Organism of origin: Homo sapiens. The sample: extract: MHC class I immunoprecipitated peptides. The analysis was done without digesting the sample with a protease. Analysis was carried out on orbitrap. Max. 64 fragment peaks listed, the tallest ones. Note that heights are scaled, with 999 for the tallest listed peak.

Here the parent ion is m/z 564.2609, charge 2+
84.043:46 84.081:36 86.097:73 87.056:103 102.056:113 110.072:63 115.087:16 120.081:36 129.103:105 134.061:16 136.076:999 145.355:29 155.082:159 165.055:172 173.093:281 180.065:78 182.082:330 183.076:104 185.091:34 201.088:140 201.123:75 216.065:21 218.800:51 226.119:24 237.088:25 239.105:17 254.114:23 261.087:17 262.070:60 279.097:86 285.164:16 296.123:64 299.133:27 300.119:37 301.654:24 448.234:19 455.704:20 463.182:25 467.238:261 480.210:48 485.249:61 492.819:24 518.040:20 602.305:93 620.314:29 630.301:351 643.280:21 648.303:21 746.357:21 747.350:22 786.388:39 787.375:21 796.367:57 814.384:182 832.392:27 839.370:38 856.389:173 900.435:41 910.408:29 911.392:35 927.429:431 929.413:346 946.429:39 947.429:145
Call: EAAGRYPSNY (secure, 99%)
Modified residues: none
Formula: C49H70N14O17
Calculated monoisotopic mass: 1126.5043 Da
Share of listed intensity explained: 73%
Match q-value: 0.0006
Annotation:
84.043: imm. E-H2O
87.056: imm. N
102.056: a1
136.076: imm. Y
173.093: a2
182.082: y1
183.076: b2-H2O
185.091: internal-PS
201.088: b2
254.114: b3-H2O
279.097: y2-NH3
285.164: internal-AGR
296.123: y2
299.133: internal-PSN
455.704: y8-NH3 2+
463.182: y4-NH3
467.238: b5-H2O
480.210: y4
485.249: b5
620.314: a6
630.301: b6-H2O
643.280: y5
648.303: b6
814.384: b8-H2O
832.392: b8
839.370: y7-NH3
856.389: y7
910.408: y8-NH3
927.429: y8
929.413: b9-NH3
946.429: b9